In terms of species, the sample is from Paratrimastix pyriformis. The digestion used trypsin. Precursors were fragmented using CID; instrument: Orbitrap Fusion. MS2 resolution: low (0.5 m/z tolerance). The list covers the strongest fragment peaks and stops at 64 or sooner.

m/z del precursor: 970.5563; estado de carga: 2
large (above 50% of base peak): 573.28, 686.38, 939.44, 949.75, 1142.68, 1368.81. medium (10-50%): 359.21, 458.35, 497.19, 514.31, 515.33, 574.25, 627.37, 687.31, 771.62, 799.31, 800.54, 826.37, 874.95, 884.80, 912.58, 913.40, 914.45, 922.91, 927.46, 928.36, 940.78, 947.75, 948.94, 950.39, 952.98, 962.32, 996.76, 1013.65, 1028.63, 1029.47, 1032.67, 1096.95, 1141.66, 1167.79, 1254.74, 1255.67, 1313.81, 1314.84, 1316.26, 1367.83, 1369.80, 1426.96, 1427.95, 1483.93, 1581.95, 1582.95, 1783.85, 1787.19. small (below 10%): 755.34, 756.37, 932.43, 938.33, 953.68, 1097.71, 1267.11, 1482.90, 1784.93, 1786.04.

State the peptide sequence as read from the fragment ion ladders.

The neutral mass calculated from the precursor m/z 970.5563 and charge 2+ is 1939.098 Da.

y series (read from the C-terminus; start 19.018, water plus a proton):
y? 514.31: +495.29 = a gap of unknown composition
y? 627.37: +113.06 = L/I
y? 755.34: +127.97 = Q
y? 826.37: +71.03 = A
y? 927.46: +101.09 = T
y? 1028.63: +101.17 = T
y? 1141.66: +113.03 = L/I
y? 1254.74: +113.08 = L/I
y? 1367.83: +113.09 = L/I
y? 1482.90: +115.07 = D
y? 1581.95: +99.05 = V
Remaining mass between the last y ion and MH+: 358.16 = E with the terminal +229.16

Here is the b series, read from the N-terminus and starting from a proton (1.007):
b1 359.21: +358.20 = E with the terminal +229.16
b2 458.35: +99.14 = V
b3 573.28: +114.93 = D
b4 686.38: +113.10 = L/I
b5 799.31: +112.93 = L/I
b6 912.58: +113.27 = L/I
b7 1013.65: +101.07 = T
b? 1313.81: +300.16 = a gap consistent with H + Y, or N + W
b? 1426.96: +113.15 = L/I
Remaining mass between the last b ion and MH+ - H2O: 495.13 = a gap of unknown composition

Reading, N- to C-terminus: (tmt)-EVDLLLTTAQL(495.29 Da) (unresolved stretches are given as masses). L stands for leucine or isoleucine, which have the same mass.

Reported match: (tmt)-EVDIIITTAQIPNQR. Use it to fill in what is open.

PNQR accounts for the 495.29 gap (calc. 495.255).
Whole peptide: calculated 1939.094 Da, measured 1939.098.

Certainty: confident
Labelled peaks:
b1: 359.21
b2: 458.35
y4-NH3: 497.19
y4: 514.31
y4 isotope: 515.33
b3: 573.28
b3 isotope: 574.25
y5: 627.37
b4: 686.38
b4 isotope: 687.31
y6: 755.34
b5: 799.31
y7: 826.37
b6: 912.58
b6 isotope: 913.40
y8: 927.46
y8 isotope: 928.36
b7: 1013.65
y9: 1028.63
y10: 1141.66
b9-H2O: 1167.79
y11: 1254.74
b10: 1313.81
y12: 1367.83
b11: 1426.96
b11 isotope: 1427.95
y13: 1482.90
y14: 1581.95